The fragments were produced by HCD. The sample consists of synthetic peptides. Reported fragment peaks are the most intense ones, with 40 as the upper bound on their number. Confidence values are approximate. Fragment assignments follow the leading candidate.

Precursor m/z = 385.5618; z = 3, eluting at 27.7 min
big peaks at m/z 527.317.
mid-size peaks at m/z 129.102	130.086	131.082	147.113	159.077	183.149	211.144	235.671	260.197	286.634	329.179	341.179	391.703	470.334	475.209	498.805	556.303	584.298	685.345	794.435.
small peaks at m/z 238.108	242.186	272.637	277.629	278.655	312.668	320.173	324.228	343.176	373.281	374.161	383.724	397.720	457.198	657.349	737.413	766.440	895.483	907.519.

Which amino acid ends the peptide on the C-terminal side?
The residue is lysine (K).

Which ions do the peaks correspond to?
147.113 y1 +K
260.197 y2 +I
373.281 y3 +I
470.334 y4 +P
235.671 y4++
498.805 y8++
527.317 y9++ +G
159.077 b2 +TG
475.209 b4 +C(cam)R
238.108 b4++
286.634 b5++ +P
685.345 b6 +I
343.176 b6++
391.703 b7++ +P
895.483 b8 +I
129.102 y1-H2O
130.086 y1-NH3
242.186 y2-H2O
457.198 b4-H2O
277.629 b5-H2O++
131.082 a2
657.349 a6
183.149 int(PI-CO)
211.144 int(PI)
324.228 int(IPI)
374.161 int(GC(cam)R)

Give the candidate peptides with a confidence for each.
1. TGC(cam)RPIPIIK (confidence 0.99)

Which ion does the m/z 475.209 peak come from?
Peak m/z 475.209 -> b4: the first 4 residues (TGCR), charge 1+.

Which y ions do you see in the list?
y1, y2, y3, y4, y8 and y9.